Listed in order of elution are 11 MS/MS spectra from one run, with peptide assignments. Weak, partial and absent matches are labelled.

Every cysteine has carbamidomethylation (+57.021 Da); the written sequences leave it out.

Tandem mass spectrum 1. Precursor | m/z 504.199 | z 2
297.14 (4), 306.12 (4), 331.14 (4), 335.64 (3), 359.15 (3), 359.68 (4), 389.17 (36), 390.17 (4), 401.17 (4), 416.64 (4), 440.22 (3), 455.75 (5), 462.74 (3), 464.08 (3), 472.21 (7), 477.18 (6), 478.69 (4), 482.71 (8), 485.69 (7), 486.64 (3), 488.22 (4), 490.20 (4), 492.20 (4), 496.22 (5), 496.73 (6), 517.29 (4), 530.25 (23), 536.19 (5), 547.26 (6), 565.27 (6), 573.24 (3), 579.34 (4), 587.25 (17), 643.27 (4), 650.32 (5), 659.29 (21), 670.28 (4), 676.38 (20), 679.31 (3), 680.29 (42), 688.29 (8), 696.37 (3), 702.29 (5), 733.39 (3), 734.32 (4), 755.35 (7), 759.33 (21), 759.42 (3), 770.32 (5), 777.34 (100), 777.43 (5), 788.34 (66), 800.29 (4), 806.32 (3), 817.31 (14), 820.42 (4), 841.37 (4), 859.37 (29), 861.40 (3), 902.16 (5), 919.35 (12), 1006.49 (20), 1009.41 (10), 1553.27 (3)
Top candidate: DDPDKMDTA 0.99
Measured neutral mass: 1006.383 Da
Fragment assignments: y3+ = 306.12, y7++ = 389.17, y5-H2O+ = 547.26, y5+ = 565.27, int PDKMD = 587.25, y6+ = 680.29, int PDKMDT = 688.29, b6+ = 702.29, y7-H2O+ = 759.33, y7+ = 777.34, b7+ = 817.31

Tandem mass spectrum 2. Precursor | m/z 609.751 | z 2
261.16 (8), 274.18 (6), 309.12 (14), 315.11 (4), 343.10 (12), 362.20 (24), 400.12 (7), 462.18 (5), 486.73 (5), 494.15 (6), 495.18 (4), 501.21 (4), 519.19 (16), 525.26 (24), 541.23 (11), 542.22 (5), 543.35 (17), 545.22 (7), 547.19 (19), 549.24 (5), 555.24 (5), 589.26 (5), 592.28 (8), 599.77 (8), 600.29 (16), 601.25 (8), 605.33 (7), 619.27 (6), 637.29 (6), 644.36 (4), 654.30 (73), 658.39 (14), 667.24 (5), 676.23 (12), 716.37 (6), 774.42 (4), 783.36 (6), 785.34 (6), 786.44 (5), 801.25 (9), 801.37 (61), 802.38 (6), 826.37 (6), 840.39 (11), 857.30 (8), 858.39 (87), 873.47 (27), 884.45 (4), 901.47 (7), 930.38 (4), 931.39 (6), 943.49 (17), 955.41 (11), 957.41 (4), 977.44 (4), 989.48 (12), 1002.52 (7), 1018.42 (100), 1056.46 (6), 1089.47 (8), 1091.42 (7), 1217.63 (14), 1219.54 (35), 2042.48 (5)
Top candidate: EACGFEYTNK 0.99
Measured neutral mass: 1217.487 Da
Fragment assignments: b3-H2O+ = 343.10, y3+ = 362.20, b4-H2O+ = 400.12, y4+ = 525.26, b5-H2O+ = 547.19, y5+ = 654.30, b6-H2O+ = 676.23, y6-H2O+ = 783.36, y6+ = 801.37, b7+ = 857.30, y7+ = 858.39, y8+ = 1018.42

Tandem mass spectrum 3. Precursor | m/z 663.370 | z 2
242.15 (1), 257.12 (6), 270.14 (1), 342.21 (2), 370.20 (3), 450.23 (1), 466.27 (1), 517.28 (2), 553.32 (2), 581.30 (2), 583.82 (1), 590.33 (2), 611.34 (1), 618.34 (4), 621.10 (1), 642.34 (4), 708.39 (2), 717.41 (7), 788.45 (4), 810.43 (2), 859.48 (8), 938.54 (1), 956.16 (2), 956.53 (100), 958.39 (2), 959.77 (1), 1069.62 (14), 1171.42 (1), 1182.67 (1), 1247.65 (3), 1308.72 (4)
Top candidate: GAQLPAAVTTTPAK 0.90
Measured neutral mass: 1324.725 Da
Fragment assignments: b3+ = 257.12, int TPA = 270.14, a4+ = 342.21, b4+ = 370.20, b5-NH3+ = 450.23, y5+ = 517.28, y12-H2O++ = 590.33, y6+ = 618.34, b8+ = 708.39, y7+ = 717.41, y8+ = 788.45, y9+ = 859.48, y10-H2O+ = 938.54, y10+ = 956.53, y11+ = 1069.62

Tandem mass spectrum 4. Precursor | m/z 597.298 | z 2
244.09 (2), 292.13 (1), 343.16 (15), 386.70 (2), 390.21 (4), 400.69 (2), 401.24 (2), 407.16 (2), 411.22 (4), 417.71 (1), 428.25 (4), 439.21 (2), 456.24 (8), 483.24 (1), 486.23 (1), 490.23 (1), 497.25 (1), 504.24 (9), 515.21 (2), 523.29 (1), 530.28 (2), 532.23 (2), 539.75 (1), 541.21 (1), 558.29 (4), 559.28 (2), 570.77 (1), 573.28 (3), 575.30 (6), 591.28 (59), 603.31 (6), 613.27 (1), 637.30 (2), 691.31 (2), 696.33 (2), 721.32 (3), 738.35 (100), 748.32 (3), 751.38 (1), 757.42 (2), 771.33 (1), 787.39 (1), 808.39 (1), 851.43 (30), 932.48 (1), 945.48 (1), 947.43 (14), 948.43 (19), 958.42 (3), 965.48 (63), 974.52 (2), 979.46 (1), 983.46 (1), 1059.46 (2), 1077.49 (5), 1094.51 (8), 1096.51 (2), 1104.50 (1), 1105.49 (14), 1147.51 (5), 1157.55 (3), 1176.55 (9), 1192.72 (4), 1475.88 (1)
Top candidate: VENLFSNSAGR 0.99
Measured neutral mass: 1192.581 Da
Fragment assignments: b3+ = 343.16, y4+ = 390.21, y8-NH3++ = 417.71, a4+ = 428.25, b4-NH3+ = 439.21, b4+ = 456.24, y9++ = 483.24, y5+ = 504.24, y6-H2O+ = 573.28, y6+ = 591.28, b5+ = 603.31, y7-NH3+ = 721.32, y7+ = 738.35, y8+ = 851.43, y9-NH3+ = 948.43, y9+ = 965.48, y10-NH3+ = 1077.49, y10+ = 1094.51

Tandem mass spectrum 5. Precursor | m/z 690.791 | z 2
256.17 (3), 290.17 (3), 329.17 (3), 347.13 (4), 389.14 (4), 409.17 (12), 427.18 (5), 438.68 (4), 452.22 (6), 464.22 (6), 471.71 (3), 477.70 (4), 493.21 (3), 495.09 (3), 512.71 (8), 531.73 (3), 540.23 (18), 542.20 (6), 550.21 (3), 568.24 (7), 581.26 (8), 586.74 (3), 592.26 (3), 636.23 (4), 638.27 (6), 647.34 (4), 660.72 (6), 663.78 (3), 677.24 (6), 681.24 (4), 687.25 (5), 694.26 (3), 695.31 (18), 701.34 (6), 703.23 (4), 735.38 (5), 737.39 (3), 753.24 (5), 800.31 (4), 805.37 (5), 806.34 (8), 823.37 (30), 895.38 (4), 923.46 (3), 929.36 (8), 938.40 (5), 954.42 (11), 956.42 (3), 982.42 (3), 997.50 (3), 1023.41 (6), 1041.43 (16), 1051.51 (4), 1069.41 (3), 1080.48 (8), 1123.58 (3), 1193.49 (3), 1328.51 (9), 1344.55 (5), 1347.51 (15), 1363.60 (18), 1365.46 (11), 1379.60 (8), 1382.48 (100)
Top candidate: (-17.03)-QVESMQNEYNR 0.99
Measured neutral mass: 1379.567 Da
Fragment assignments: int SMQ = 347.13, b4-H2O+ = 409.17, b4+ = 427.18, y3+ = 452.22, y7++ = 477.70, y8-NH3++ = 512.71, y4+ = 581.26, y5+ = 695.31, b7+ = 800.31, y6-NH3+ = 806.34, y6+ = 823.37, b8+ = 929.36, y8-H2O+ = 1023.41, y8+ = 1041.43

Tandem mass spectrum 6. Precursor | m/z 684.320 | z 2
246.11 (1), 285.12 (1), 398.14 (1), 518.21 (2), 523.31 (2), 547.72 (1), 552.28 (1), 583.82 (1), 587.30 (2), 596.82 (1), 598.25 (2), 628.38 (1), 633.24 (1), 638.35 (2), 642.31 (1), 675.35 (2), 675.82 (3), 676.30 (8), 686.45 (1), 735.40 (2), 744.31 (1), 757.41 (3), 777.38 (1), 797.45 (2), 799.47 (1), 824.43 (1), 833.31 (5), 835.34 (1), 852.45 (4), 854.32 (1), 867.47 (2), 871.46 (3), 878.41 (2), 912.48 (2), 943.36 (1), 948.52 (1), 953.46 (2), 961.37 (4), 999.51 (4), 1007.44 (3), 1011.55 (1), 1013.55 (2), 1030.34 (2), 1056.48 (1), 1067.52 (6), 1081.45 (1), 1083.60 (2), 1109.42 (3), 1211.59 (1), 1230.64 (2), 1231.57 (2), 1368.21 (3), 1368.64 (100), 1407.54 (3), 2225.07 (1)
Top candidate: HYNMSAEQFLK 0.90
Measured neutral mass: 1366.625 Da
Fragment assignments: b3-NH3+ = 398.14, b5+ = 633.24, precursor-NH3++ = 675.82, y6+ = 735.40, b7+ = 833.31, b8-H2O+ = 943.36, y8+ = 953.46, b8+ = 961.37, y9+ = 1067.52

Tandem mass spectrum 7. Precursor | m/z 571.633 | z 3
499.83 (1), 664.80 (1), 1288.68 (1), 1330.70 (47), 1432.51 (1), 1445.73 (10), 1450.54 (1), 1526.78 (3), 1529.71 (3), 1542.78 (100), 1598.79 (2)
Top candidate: GLPDPGRPTSVTWTTK 0.60
Measured neutral mass: 1711.877 Da
Fragment assignments: y12+ = 1330.70, y13+ = 1445.73, y14+ = 1542.78

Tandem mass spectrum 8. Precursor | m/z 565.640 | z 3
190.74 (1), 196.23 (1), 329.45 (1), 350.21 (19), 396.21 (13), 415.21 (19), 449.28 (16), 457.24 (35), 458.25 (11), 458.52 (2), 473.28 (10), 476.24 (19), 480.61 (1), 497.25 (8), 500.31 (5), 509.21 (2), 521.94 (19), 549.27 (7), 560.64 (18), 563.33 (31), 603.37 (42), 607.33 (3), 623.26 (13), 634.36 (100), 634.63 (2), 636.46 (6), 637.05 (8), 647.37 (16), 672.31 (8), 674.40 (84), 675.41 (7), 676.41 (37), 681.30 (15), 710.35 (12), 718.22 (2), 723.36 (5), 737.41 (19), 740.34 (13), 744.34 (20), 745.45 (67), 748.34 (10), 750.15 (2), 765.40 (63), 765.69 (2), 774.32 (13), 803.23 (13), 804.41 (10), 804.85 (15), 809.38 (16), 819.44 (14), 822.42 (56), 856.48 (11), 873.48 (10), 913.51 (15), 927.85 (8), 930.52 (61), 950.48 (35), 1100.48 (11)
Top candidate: IVHVGGAMGQAAIELTK 0.99
Measured neutral mass: 1693.898 Da
Fragment assignments: b3+ = 350.21, b4+ = 449.28, y9-NH3++ = 457.24, b6+ = 563.33, y5+ = 603.37, b7+ = 634.36, y6+ = 674.40, a8+ = 737.41, y7+ = 745.45, b8+ = 765.40, b9-H2O+ = 804.41, b9+ = 822.42, y8-NH3+ = 856.48, y8+ = 873.48, y9+ = 930.52, b10+ = 950.48

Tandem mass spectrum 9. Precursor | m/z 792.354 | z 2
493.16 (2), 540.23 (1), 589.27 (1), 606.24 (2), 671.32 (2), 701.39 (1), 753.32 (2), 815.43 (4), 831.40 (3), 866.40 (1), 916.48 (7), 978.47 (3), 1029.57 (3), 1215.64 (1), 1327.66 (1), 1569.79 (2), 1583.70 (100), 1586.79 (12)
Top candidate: (-17.03)-QDEHLFLECQGPK 0.90
Measured neutral mass: 1582.693 Da
Fragment assignments: b4+ = 493.16, y5+ = 589.27, b5+ = 606.24, b6+ = 753.32, y7+ = 831.40, b7+ = 866.40, y8+ = 978.47, precursor+ = 1583.70

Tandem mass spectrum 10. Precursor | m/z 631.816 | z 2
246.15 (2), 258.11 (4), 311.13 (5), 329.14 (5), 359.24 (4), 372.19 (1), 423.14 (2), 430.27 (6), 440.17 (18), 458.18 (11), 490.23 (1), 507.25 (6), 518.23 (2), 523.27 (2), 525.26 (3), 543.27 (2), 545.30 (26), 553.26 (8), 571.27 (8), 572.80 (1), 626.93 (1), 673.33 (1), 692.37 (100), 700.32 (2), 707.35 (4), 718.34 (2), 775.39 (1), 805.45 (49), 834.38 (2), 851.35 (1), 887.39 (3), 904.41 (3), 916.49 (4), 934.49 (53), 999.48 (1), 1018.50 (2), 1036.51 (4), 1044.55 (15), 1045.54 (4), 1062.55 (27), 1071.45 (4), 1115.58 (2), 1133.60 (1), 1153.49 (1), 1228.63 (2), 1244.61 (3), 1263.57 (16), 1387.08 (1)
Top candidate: EAQEIFDAIAR 0.99
Measured neutral mass: 1261.617 Da
Fragment assignments: y2+ = 246.15, int QE = 258.11, b3-H2O+ = 311.13, b3+ = 329.14, y3+ = 359.24, y4+ = 430.27, b4-H2O+ = 440.17, b4+ = 458.18, y9-NH3++ = 523.27, a5+ = 543.27, y5+ = 545.30, b5-H2O+ = 553.26, b5+ = 571.27, y6+ = 692.37, b6-H2O+ = 700.32, b6+ = 718.34, y7+ = 805.45, y8-H2O+ = 916.49, y8+ = 934.49, b9-H2O+ = 999.48, y9-H2O+ = 1044.55, y9-NH3+ = 1045.54, y9+ = 1062.55, y10-H2O+ = 1115.58

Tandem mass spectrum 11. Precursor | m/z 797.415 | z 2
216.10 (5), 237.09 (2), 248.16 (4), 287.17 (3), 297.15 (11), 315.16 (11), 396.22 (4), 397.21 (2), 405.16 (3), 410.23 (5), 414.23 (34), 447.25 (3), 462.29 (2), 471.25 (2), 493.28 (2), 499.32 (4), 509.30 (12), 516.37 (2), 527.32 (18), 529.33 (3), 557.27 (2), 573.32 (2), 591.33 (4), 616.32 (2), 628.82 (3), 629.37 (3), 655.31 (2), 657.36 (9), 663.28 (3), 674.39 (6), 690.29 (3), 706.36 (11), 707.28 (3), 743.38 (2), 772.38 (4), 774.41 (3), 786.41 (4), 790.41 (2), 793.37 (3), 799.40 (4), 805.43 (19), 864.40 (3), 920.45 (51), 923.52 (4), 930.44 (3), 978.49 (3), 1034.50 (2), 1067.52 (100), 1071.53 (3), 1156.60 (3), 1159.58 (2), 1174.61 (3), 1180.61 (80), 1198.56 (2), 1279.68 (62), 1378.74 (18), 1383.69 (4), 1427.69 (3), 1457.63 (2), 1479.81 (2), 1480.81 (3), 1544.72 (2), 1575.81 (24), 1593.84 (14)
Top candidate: NTVVLFDVDETLTK 0.99
Measured neutral mass: 1592.815 Da
Fragment assignments: b2+ = 216.10, y2+ = 248.16, a3+ = 287.17, b3-H2O+ = 297.15, b3+ = 315.16, b4-H2O+ = 396.22, b4-NH3+ = 397.21, b4+ = 414.23, y4+ = 462.29, a5+ = 499.32, b5-H2O+ = 509.30, b5+ = 527.32, y5-H2O+ = 573.32, y5+ = 591.33, b6-NH3+ = 657.36, b6+ = 674.39, y6+ = 706.36, b7-NH3+ = 772.38, y7+ = 805.43, y8+ = 920.45, y9+ = 1067.52, y10+ = 1180.61, y11+ = 1279.68, y12+ = 1378.74, y13+ = 1479.81, y13+ 13C = 1480.81, precursor+ = 1593.84

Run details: This one is from Periconia digitata. Proteins were digested with trypsin. Analysis was carried out on timsTOF Pro.